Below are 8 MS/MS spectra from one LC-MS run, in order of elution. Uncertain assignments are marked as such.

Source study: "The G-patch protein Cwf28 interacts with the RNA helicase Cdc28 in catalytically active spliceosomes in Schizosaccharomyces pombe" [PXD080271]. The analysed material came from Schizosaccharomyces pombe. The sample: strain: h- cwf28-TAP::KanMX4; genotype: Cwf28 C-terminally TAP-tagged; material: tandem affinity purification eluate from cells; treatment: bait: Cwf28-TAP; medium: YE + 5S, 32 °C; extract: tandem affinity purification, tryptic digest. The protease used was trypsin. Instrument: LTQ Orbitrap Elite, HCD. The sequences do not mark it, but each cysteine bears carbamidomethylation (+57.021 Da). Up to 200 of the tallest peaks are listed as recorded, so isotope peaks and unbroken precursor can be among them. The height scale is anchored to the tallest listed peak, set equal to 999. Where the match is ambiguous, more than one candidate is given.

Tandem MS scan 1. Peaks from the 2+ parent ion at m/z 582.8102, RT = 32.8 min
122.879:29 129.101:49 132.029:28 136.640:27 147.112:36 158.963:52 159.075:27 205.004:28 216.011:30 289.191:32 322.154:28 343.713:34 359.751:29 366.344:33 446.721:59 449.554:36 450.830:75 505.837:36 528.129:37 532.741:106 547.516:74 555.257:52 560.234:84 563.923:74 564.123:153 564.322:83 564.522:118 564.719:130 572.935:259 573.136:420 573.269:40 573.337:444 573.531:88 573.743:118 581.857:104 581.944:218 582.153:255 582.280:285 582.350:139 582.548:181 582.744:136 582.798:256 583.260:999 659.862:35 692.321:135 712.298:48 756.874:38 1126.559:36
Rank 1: no peptide assigned

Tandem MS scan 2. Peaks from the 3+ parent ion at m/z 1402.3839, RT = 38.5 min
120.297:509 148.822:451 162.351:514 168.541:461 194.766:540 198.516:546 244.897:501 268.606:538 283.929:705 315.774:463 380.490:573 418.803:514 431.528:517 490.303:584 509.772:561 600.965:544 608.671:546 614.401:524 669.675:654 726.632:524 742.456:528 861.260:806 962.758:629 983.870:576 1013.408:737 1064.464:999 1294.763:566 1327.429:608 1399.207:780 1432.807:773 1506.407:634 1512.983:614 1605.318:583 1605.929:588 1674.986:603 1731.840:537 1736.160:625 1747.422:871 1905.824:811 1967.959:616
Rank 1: none found

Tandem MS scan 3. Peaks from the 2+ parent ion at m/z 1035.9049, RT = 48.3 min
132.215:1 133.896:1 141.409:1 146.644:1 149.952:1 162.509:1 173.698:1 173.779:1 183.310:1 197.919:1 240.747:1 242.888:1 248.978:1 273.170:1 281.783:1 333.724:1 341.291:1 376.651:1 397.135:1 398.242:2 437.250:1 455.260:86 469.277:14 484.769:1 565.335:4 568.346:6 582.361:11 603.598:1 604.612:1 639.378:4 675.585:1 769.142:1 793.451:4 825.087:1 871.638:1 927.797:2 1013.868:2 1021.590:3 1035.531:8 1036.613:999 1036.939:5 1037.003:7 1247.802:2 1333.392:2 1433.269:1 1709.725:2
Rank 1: not identified

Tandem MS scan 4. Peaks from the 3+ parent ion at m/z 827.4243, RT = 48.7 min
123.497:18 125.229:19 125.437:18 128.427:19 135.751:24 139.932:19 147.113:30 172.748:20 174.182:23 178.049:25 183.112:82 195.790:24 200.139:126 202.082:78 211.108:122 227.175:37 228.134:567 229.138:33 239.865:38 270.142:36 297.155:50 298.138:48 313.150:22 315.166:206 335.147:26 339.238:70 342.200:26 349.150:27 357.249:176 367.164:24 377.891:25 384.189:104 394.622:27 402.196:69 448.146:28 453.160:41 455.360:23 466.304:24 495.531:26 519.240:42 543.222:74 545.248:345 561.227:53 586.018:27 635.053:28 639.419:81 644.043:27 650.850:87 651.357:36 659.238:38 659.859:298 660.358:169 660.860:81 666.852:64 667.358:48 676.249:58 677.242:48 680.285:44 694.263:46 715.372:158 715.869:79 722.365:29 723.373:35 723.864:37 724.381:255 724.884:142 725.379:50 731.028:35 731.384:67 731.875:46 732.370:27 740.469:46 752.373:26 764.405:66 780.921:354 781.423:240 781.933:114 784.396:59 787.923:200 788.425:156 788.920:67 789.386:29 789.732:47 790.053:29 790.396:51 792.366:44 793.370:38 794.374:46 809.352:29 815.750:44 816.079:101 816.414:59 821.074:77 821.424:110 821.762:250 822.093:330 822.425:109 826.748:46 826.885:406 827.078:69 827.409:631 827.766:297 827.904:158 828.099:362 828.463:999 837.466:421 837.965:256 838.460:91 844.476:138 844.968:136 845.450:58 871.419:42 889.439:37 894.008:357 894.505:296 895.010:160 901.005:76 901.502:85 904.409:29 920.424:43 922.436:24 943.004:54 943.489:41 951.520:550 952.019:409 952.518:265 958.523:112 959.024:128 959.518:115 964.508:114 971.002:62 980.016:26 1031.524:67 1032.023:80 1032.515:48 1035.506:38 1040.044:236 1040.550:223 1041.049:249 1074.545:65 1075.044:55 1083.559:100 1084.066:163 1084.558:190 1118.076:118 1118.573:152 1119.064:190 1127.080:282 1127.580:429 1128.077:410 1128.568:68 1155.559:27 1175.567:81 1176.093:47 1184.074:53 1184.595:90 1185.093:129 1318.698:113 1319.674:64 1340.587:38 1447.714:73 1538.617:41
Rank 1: no confident match

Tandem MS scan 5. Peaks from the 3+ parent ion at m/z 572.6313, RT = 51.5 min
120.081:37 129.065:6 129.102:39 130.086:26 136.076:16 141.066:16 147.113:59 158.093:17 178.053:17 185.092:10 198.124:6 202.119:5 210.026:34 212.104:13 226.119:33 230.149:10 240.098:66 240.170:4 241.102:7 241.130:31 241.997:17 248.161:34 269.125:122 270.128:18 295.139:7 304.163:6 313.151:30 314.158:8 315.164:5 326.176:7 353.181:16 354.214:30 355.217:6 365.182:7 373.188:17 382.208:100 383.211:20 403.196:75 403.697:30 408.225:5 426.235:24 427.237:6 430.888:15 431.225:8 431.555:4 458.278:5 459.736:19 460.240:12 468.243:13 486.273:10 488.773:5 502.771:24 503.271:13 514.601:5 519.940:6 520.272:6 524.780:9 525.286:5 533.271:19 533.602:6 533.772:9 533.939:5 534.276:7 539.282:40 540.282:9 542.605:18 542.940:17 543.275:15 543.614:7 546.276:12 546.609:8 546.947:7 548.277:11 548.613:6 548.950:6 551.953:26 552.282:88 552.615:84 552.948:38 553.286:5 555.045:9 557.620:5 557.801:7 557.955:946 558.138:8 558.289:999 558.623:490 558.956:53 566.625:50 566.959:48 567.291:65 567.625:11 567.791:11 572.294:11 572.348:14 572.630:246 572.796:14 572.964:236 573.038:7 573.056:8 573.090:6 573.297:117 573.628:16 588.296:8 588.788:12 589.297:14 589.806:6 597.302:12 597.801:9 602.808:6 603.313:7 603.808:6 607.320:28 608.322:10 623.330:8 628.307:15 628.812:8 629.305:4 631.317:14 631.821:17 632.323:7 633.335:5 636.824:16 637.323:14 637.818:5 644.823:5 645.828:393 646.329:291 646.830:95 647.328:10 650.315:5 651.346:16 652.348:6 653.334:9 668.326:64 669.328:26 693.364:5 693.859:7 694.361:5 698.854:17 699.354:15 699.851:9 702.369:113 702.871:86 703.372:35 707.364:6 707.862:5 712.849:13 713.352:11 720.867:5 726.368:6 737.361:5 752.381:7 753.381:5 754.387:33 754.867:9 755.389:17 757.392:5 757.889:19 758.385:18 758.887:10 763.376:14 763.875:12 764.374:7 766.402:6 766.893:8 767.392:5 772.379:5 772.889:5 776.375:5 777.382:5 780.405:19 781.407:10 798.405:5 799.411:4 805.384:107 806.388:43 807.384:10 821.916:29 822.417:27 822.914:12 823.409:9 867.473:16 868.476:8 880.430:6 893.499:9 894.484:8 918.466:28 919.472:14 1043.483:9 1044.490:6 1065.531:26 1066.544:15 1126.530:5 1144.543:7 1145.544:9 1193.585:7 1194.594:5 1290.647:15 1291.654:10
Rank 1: KLCHEKGLEPEFTK (prob. 0.70)
Peaks accounted for: 147.113 y1, 248.161 y2, 524.780 y9++, 539.282 b4, 668.326 b5, 548.277 b9++, 129.102 y1-H2O, 130.086 y1-NH3, 230.149 y2-H2O, 603.313 y5-H2O, 650.315 b5-H2O, 588.296 b10-NH3++, 776.375 b13-H2O++, 566.625 precursor-H2O+++, 572.630 precursor+++, 120.081 Imm-F, 525.286 y9++ M+1, 540.282 b4 M+1, 566.959 precursor-H2O+++ M+1, 567.291 precursor-H2O+++ M+2, 567.625 precursor-H2O+++ M+3, 572.964 precursor+++ M+1, 669.328 b5 M+1

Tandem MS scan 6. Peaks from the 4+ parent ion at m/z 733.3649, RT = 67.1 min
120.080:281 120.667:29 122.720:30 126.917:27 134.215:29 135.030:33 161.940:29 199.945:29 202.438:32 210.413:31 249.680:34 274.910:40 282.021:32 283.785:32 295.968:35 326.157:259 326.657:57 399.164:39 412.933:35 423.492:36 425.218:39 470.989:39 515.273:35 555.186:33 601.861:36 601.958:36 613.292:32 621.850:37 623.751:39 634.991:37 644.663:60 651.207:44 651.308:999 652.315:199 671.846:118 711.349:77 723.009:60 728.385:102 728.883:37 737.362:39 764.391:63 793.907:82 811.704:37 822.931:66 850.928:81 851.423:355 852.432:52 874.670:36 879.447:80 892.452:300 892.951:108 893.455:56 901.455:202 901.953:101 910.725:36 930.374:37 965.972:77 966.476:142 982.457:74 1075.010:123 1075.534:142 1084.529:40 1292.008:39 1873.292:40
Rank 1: SLGHTVDKVEYIIMGGTFMSLPESYR (prob. 0.90)
Mods: none | Order taken from the database: S1-I12, P22-E23, S24-R26
Peaks accounted for: 425.218 y3, 651.308 y5, 326.157 y5++, 764.391 y6, 851.423 y7, 982.457 y8, 671.846 b12++, 728.385 b13++, 793.907 b14++, 850.928 b16++, 901.455 b17++, 723.009 b20+++, 892.452 b17-H2O++, 965.972 b18-H2O++, 966.476 b18-NH3++, 1075.010 b20-H2O++, 1075.534 b20-NH3++, 120.080 Imm-F, 326.657 y5++ M+1, 652.315 y5 M+1, 728.883 b13++ M+1, 852.432 y7 M+1, 892.951 b17-H2O++ M+1, 893.455 b17-H2O++ M+2, 901.953 b17++ M+1

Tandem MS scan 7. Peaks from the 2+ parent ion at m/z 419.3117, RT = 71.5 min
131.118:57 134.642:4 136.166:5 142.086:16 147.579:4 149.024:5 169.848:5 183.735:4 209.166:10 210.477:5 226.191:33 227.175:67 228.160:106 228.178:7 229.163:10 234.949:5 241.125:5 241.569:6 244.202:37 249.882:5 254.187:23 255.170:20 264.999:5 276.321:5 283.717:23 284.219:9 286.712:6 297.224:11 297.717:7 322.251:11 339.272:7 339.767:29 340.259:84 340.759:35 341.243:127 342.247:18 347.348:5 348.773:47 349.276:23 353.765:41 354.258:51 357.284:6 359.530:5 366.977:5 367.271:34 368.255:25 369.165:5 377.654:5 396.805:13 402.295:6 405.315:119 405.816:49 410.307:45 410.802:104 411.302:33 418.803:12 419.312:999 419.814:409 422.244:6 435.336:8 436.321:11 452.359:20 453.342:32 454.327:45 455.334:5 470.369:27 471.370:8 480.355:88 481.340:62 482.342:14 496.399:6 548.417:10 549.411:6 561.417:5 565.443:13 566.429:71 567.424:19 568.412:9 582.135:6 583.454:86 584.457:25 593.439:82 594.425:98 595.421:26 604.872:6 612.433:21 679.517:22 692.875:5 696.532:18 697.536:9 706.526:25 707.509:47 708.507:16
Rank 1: unknown

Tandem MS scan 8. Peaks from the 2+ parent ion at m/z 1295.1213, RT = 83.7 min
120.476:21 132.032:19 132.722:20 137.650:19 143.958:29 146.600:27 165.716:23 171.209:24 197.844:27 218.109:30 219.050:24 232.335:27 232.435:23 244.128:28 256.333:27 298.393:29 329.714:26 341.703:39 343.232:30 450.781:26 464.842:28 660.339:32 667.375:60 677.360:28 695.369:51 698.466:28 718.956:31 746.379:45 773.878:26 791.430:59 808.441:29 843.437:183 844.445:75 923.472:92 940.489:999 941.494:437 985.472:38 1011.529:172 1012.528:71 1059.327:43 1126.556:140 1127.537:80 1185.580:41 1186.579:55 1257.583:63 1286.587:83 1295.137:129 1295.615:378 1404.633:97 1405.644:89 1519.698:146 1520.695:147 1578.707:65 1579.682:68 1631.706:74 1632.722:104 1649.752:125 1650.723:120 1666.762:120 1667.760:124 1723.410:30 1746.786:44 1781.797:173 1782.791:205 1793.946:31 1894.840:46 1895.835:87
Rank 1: no confident match